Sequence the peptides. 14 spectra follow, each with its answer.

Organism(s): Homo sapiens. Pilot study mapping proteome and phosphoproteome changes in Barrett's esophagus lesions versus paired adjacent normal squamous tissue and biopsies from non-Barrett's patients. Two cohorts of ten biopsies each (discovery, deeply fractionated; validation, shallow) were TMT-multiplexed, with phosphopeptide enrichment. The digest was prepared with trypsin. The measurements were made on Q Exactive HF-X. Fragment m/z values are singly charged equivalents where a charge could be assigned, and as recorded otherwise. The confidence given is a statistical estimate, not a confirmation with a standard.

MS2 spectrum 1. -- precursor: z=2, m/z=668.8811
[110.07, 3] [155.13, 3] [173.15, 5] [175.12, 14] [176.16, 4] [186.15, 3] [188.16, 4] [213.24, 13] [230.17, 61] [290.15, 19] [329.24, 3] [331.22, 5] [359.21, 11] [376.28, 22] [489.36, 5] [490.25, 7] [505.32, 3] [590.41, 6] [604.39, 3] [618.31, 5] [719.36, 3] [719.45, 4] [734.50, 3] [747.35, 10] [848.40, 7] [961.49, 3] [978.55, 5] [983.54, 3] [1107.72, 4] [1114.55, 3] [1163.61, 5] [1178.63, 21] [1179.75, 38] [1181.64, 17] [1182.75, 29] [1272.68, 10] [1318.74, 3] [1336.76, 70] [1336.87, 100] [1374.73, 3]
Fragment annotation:
- 376.28: y1+
- 489.36: y2+
- 590.41: y3+
- 719.45: y4+
- 978.55: y6+
- 359.21: b1+
- 490.25: b2+
- 618.31: b3+
- 747.35: b4+
- 848.40: b5+
- 961.49: b6+
- 331.22: a1+
- 719.36: a4+
- 1336.76: precursor+
- 230.17: tag ion
Putative IDs:
1) (+229.16)-EMQETLK(+229.16) (very strong)
Monoisotopic mass: 1335.7474 Da | From protein: Golgin subfamily A member 4 (GOLGA4, Q13439)

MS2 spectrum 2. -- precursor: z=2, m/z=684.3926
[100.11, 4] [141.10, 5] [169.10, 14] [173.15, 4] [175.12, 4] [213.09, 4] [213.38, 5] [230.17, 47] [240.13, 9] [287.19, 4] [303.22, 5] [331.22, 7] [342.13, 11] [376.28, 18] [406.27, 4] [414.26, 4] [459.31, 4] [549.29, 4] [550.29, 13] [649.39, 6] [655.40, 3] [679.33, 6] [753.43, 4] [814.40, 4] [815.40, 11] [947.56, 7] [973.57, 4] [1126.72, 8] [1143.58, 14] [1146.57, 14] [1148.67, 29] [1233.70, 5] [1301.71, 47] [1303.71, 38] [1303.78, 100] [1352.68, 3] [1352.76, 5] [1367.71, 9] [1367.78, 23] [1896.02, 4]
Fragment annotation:
- 376.28: y1+
- 649.39: y3+
- 331.22: b1+
- 973.57: y6-CH4SO+
- 414.26: b2-CH4SO+
- 655.40: b4-CH4SO+
- 303.22: a1+
- 1367.78: precursor+
- 230.17: tag ion
Putative IDs:
1) (+229.16)-TM(+15.99)LQC(+57.02)LK(+229.16) (strong)
Monoisotopic mass: 1366.7718 Da | From protein: Golgi apparatus protein 1 (GLG1, Q92896)

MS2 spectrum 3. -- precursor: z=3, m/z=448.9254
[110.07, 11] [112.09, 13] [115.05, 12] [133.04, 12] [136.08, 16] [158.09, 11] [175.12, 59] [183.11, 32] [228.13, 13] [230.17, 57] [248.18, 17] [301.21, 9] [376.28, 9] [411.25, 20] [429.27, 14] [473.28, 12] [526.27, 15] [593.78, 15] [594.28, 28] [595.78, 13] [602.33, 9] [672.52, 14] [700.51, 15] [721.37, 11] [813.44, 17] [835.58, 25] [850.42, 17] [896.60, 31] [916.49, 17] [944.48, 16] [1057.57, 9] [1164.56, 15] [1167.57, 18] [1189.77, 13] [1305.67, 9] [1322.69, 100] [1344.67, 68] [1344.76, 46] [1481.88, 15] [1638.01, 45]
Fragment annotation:
- 175.12: y1+
- 813.44: b5+
- 944.48: b6+
- 1057.57: b7+
- 158.09: y1-NH3+
- 916.49: a6+
- 1344.76: precursor+
- 112.09: Imm-R-NH3
- 230.17: tag ion
Putative IDs:
1) (+229.16)-RPSENMLIR (strong)
Monoisotopic mass: 1343.7546 Da | From protein: E3 ubiquitin-protein ligase MYCBP2 (MYCBP2, O75592)

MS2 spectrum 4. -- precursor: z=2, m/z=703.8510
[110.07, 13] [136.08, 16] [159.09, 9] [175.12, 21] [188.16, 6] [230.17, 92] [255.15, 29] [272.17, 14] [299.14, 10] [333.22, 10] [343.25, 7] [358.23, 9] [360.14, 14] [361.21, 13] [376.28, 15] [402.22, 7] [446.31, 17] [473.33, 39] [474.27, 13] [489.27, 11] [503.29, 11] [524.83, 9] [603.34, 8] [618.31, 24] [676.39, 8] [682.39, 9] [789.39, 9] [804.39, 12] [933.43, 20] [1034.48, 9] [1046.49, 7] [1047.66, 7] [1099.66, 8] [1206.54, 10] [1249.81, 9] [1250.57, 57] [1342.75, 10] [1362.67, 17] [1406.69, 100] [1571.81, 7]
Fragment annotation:
- 175.12: y1+
- 272.17: y2+
- 474.27: y4+
- 789.39: y6+
- 1046.49: y8+
- 361.21: b1+
- 489.27: b2+
- 618.31: b3+
- 804.39: b4+
- 933.43: b5+
- 1034.48: b6+
- 255.15: y2-NH3+
- 333.22: a1+
- 1406.69: precursor+
- 159.09: Imm-W
- 230.17: tag ion
Putative IDs:
1) (+229.16)-MQEWETTPR (very strong)
Monoisotopic mass: 1405.6863 Da | From protein: FYVE, RhoGEF and PH domain-containing protein 4 (FGD4, Q96M96)

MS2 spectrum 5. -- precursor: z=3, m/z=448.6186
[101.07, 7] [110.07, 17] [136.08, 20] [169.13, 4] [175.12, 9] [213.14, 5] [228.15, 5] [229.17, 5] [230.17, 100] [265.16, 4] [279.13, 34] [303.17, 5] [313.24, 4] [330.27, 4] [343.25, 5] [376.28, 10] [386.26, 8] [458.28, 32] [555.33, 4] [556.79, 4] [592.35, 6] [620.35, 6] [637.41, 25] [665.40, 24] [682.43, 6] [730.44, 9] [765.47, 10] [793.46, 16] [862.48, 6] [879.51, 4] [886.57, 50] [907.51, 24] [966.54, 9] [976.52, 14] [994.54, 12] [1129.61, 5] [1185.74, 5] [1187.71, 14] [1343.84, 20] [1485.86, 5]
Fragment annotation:
- 175.12: y1+
- 886.57: y6+
- 343.25: b1+
- 458.28: b2+
- 555.33: b3+
- 386.26: y5-H2O++
- 1343.84: precursor+
- 230.17: tag ion
Putative IDs:
1) (+229.16)-LDPVTGK(+229.16)R (strong)
Monoisotopic mass: 1342.8338 Da | From protein: Regucalcin (RGN, Q15493)

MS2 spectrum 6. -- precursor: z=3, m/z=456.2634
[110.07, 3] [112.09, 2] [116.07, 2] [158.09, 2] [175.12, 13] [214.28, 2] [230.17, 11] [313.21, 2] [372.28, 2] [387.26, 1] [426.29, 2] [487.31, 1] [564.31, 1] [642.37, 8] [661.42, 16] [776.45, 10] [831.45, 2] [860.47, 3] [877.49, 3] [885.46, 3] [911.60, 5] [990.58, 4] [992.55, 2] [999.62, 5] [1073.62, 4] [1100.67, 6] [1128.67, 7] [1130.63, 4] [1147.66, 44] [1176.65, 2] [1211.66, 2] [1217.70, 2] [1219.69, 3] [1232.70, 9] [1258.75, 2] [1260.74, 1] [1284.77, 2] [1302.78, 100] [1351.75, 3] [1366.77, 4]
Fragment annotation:
- 175.12: y1+
- 661.42: y3+
- 776.45: y4+
- 877.49: y5+
- 990.58: y6+
- 158.09: y1-NH3+
- 860.47: y5-NH3+
- 426.29: b2-CH4SO+
- 642.37: b4-CH4SO+
- 999.62: b5-CH4SO+
- 1128.67: b6-CH4SO+
- 1366.77: precursor+
- 112.09: Imm-R-NH3
- 230.17: tag ion
Putative IDs:
1) (+229.16)-M(+15.99)LTDK(+229.16)ER (very strong)
Monoisotopic mass: 1365.7692 Da | From protein: Lamin-B1 (LMNB1, P20700)

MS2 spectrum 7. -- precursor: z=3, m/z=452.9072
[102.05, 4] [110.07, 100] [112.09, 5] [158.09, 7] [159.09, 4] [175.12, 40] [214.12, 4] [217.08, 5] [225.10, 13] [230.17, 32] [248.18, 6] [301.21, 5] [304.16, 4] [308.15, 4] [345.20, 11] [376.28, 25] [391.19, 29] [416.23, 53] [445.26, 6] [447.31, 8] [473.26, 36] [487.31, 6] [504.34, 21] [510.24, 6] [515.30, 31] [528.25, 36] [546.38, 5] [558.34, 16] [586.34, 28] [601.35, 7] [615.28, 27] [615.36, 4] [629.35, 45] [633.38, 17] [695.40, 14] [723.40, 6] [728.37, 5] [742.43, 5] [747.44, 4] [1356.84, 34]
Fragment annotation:
- 175.12: y1+
- 304.16: y2+
- 391.19: y3+
- 528.25: y4+
- 615.28: y5+
- 308.15: y5++
- 728.37: y6+
- 301.21: b1+
- 416.23: b2+
- 515.30: b3+
- 629.35: b4+
- 742.43: b5+
- 158.09: y1-NH3+
- 510.24: y4-H2O+
- 487.31: a3+
- 601.35: a4+
- 217.08: internal SE
- 225.10: internal SH
- 102.05: Imm-E
- 110.07: Imm-H
- 112.09: Imm-R-NH3
- 230.17: tag ion
Putative IDs:
1) (+229.16)-ADVNLSHSER (very strong)
Monoisotopic mass: 1355.6996 Da | From protein: Pericentrin (PCNT, O95613)

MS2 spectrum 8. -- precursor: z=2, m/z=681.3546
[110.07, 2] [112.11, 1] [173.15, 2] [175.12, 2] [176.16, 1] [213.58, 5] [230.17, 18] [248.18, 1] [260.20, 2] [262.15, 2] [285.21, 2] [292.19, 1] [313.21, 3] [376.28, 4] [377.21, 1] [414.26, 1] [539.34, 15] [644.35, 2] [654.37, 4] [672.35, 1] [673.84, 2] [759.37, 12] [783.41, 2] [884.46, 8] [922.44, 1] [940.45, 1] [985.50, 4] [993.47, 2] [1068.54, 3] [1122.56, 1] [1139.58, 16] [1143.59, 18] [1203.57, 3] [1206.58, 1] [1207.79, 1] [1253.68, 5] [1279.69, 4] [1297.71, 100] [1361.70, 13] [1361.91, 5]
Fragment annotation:
- 376.28: y1+
- 539.34: y2+
- 654.37: y3+
- 783.41: y4+
- 884.46: y5+
- 985.50: y6+
- 377.21: b1+
- 414.26: b2-CH4SO+
- 644.35: b4-CH4SO+
- 759.37: b5-CH4SO+
- 922.44: b6-CH4SO+
- 672.35: precursor-H2O++
- 1361.70: precursor+
- 230.17: tag ion
Putative IDs:
1) (+229.16)-M(+15.99)TTEDYK(+229.16) (strong)
Monoisotopic mass: 1360.6950 Da | From protein: Zinc finger protein 185 (ZNF185, O15231)

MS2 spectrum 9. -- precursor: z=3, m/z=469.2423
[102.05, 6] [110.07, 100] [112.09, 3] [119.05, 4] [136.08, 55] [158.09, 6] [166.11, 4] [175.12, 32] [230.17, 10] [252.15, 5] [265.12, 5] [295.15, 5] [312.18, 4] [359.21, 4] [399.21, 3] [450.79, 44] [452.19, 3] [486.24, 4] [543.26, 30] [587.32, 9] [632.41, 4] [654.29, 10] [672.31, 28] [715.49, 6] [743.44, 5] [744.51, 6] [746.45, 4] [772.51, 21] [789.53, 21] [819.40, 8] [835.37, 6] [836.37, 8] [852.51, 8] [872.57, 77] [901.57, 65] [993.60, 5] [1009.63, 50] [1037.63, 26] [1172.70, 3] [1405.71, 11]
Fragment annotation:
- 175.12: y1+
- 166.11: y2++
- 819.40: y6+
- 359.21: b1+
- 587.32: b3+
- 158.09: y1-NH3+
- 1405.71: precursor+
- 102.05: Imm-E
- 112.09: Imm-R-NH3
- 230.17: tag ion
Putative IDs:
1) (+229.16)-ELDEETERR (strong)
Monoisotopic mass: 1404.7048 Da | From protein: Periplakin (PPL, O60437)

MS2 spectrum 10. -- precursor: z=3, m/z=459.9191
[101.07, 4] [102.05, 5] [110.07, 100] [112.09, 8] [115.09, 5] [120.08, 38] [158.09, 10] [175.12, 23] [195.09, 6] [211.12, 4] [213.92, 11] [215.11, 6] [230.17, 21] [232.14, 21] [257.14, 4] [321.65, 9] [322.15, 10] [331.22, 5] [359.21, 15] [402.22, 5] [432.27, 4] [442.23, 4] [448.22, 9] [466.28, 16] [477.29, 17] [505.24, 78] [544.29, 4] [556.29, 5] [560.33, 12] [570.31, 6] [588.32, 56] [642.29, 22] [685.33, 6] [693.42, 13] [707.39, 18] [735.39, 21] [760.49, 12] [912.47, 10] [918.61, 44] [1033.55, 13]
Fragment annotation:
- 175.12: y1+
- 466.28: y4+
- 693.42: y6+
- 1033.55: y10+
- 402.22: b2+
- 556.29: b4+
- 685.33: b5+
- 912.47: b7+
- 158.09: y1-NH3+
- 102.05: Imm-E
- 112.09: Imm-R-NH3
- 230.17: tag ion
Putative IDs:
1) (+229.16)-DGPGEARPPPR (very strong)
Monoisotopic mass: 1376.7364 Da | From protein: Microtubule-associated serine/threonine-protein kinase 4 (MAST4, O15021)

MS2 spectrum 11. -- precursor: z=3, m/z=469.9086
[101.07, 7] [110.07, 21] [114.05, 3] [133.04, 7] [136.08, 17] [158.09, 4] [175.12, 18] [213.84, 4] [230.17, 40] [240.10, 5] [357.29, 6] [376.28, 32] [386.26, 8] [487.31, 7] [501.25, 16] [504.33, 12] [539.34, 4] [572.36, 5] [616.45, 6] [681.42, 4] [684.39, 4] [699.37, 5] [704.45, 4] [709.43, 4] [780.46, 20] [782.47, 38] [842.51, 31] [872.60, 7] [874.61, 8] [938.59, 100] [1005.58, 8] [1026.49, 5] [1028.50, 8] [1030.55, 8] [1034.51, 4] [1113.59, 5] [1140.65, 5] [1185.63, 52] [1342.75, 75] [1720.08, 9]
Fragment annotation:
- 376.28: y1+
- 504.33: y2+
- 114.05: b1+
- 487.31: y2-NH3+
- 101.07: Imm-Q
- 230.17: tag ion
Putative IDs:
1) (+42.01)-AQQQMTSSQK(+229.16) (strong)
Monoisotopic mass: 1406.7027 Da | From protein: Ubiquitin-conjugating enzyme E2 R2 (UBE2R2, Q712K3)

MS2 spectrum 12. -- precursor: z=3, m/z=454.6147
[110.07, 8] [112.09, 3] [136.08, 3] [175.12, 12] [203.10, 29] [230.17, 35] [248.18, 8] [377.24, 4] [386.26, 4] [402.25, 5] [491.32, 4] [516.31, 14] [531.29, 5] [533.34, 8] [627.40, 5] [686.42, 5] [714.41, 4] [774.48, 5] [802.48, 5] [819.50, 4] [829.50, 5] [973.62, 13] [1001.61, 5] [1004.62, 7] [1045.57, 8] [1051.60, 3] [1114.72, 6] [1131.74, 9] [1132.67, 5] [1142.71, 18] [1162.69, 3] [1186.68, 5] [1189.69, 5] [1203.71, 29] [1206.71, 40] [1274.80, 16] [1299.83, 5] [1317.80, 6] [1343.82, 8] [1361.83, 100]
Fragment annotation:
- 203.10: y2+
- 829.50: y6+
- 377.24: b1+
- 533.34: b2+
- 802.48: b5+
- 516.31: b2-NH3+
- 714.41: b4-NH3+
- 1142.71: b6-NH3+
- 774.48: a5+
- 1361.83: precursor+
- 112.09: Imm-R-NH3
- 230.17: tag ion
Putative IDs:
1) (+229.16)-FRPTAK(+229.16)PS (very strong)
Monoisotopic mass: 1360.8233 Da | From protein: Probable ATP-dependent RNA helicase DDX56 (DDX56, Q9NY93)

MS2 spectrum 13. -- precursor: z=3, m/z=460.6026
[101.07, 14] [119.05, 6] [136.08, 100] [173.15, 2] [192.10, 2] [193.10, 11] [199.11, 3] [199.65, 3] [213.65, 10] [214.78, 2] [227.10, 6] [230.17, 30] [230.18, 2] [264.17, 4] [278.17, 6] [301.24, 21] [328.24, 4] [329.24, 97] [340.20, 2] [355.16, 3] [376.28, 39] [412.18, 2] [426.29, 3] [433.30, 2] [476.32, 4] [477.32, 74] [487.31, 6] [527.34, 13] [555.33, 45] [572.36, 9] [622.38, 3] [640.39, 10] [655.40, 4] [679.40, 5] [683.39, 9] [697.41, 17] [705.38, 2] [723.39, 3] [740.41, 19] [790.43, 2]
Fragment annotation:
- 376.28: y1+
- 477.32: y2+
- 640.39: y3+
- 697.41: y4+
- 329.24: b1+
- 426.29: b2+
- 555.33: b3+
- 683.39: b4+
- 740.41: b5+
- 622.38: y3-H2O+
- 679.40: y4-H2O+
- 340.20: y4-H2O++
- 723.39: b5-NH3+
- 301.24: a1+
- 527.34: a3+
- 655.40: a4+
- 199.11: internal PE-CO
- 227.10: internal PE
- 355.16: internal PEQ
- 412.18: internal PEQG
- 101.07: Imm-Q
- 136.08: Imm-Y
- 230.17: tag ion
Putative IDs:
1) (+229.16)-VPEQGYTK(+229.16) (very strong)
Monoisotopic mass: 1378.7862 Da | From protein: Small proline-rich protein 3 (SPRR3, Q9UBC9)

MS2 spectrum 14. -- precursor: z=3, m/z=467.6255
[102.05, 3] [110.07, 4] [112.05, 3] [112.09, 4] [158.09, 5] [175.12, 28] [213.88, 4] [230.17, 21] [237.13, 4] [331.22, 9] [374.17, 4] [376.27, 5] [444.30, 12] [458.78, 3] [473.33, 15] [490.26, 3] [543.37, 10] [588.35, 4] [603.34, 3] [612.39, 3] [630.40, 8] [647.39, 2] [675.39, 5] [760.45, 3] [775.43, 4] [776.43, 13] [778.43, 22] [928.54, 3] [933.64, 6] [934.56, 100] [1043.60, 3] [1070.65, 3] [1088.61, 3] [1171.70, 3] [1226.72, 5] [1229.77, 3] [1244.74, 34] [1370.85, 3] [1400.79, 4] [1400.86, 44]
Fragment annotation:
- 376.27: y1+
- 473.33: y2+
- 1070.65: y8+
- 331.22: b1+
- 444.30: b2+
- 588.35: b4+
- 675.39: b5+
- 928.54: b7+
- 647.39: a5+
- 1400.86: precursor+
- 112.09: Imm-R-NH3
- 230.17: tag ion
Putative IDs:
1) (+229.16)-TLSGSPRPK(+229.16) (strong)
Monoisotopic mass: 1399.8553 Da | From protein: CDK5 and ABL1 enzyme substrate 1 (CABLES1, Q8TDN4)